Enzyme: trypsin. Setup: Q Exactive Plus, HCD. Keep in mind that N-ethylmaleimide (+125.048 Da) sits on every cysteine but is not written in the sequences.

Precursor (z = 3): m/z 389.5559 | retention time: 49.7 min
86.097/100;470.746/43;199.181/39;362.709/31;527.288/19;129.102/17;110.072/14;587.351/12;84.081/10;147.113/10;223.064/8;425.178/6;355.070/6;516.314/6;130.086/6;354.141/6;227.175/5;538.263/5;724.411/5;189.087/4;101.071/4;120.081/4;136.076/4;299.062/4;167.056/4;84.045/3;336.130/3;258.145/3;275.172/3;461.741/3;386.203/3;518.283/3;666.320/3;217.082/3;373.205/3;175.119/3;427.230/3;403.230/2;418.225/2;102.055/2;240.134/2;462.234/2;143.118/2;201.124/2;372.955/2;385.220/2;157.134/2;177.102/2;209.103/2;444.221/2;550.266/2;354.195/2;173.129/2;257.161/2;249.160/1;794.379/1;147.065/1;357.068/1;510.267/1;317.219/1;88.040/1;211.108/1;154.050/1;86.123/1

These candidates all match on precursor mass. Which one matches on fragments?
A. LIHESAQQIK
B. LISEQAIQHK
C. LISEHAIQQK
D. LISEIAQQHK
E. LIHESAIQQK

LISEHAIQQK, labeled C. Counting the matched b and y ions gives 6 for A, 7 for B, 11 for C, 7 for D and 8 for E.

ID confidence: confident, 99%
Marked peaks: Imm-E-H2O at 84.045, Imm-K-NH3 at 84.081, Imm-L/I at 86.097, Imm-Q at 101.071, Imm-E at 102.055, Imm-H at 110.072, y1-H2O at 129.102, y1-NH3 at 130.086, y1 at 147.113, internal-IS-CO at 173.129, internal-SE-CO at 189.087, a2 at 199.181, internal-IS at 201.124, internal-HA at 209.103, internal-SE at 217.082, b2 at 227.175, y2-H2O at 257.161, y2-NH3 at 258.145, y2 at 275.172, internal-SEH-H2O at 336.130, internal-SEH at 354.141, y6-NH3(2+) at 354.195, y6(2+) at 362.709, y3-H2O at 385.220, y3-NH3 at 386.203, y3 at 403.230, y7-H2O(2+) at 418.225, internal-SEHA at 425.178, y7(2+) at 427.230, y8-H2O(2+) at 461.741, y8-NH3(2+) at 462.234, y8(2+) at 470.746, y4 at 516.314, y9-H2O(2+) at 518.283, y9(2+) at 527.288, y5 at 587.351, y6 at 724.411